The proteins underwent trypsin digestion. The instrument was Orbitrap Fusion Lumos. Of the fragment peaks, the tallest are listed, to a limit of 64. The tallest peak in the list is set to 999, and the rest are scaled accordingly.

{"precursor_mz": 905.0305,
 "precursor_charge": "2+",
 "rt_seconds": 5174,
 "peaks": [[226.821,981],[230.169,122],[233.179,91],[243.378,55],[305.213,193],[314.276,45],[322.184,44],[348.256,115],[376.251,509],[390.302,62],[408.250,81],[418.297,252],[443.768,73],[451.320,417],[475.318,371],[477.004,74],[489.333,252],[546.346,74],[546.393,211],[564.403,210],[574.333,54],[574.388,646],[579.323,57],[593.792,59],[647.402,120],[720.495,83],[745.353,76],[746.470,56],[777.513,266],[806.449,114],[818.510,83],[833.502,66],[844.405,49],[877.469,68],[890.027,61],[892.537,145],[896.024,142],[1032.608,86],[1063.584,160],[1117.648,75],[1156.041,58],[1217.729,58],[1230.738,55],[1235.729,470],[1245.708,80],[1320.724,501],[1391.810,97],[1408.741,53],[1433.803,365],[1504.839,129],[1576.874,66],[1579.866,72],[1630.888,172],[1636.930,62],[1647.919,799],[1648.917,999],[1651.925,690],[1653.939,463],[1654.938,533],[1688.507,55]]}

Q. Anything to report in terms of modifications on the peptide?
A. Yes: a TMTpro tag on the N-terminus.

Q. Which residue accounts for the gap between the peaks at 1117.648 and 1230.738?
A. Spacing 113.090 -> leucine or isoleucine (L/I), residue mass 113.084.

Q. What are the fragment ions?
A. 322.184: y2, 579.323: y5, 806.449: y7, 1063.584: y10, 1320.724: y13, 1433.803: y14, 376.251: b1, 489.333: b2, 647.402: b4, 746.470: b5, 833.502: b6, 1117.648: b9, 1230.738: b10, 348.256: a1, 896.024: precursor-H2O^2, 305.213: whole tag

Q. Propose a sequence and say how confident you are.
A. (tmtpro)-AIGTVSAVNIGSIFR
Estimated confidence: very strong, 99%
Looks chimeric with: (tmtpro)-IGVPFVDGGVIK(tmtpro), charge 2, m/z 905.06; its peaks: 451.320: y1, 475.318: b2, 564.403: y2, 574.388: b3, 720.495: y4, 777.513: y5, 818.510: b5, 892.537: y6, 1032.608: b7, 1235.729: y9, 1245.708: b10, 1391.810: y11